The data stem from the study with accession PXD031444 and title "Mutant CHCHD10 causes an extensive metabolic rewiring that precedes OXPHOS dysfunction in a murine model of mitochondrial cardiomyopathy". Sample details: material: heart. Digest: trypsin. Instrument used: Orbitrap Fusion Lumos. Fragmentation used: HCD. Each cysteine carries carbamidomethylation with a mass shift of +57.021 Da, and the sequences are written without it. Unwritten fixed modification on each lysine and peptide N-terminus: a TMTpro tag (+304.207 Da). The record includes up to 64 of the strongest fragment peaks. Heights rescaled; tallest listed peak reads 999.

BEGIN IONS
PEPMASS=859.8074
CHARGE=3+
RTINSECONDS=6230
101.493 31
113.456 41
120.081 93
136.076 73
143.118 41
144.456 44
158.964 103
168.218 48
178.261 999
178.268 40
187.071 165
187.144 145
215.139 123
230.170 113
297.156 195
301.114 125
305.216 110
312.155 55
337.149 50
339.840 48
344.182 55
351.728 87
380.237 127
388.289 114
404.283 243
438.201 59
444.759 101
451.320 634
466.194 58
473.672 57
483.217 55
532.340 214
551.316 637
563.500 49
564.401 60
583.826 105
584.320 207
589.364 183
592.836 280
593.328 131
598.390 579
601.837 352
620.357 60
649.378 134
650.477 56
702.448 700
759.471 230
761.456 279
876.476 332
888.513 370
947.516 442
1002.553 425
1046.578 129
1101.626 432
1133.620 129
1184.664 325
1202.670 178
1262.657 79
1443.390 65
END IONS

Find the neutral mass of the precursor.
Computed: 2576.400 Da. Method: (m/z − 1.00728) × 3.

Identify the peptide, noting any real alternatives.
VQGLGENVTIESVADYFK (prob. 0.99)

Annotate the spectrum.
b4 = 702.448; y1 = 451.320; y2 = 598.390; y5 = 947.516; b8 = 1101.626; b7 = 1002.553; b6 = 888.513; y4 = 876.476; b9-H2O = 1184.664; y3 = 761.456; b1 = 404.283; b5 = 759.471; b2 = 532.340; b3 = 589.364; b9 = 1202.670; int(GE) = 187.071; int(TI-CO) = 187.144; y7 = 1133.620; y6 = 1046.578; int(GEN) = 301.114; int(TI) = 215.139; tag ion = 305.216; immonium F = 120.081; y8 = 1262.657; immonium Y = 136.076; int(TIE) = 344.182

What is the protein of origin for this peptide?
RNA-binding protein FUS (Fus, P56959), residues 282 to 299 (other genes whose proteins hold it: 1).

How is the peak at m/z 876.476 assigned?
The m/z 876.476 peak is y4, meaning the last 4 residues (DYFK), charge 1+.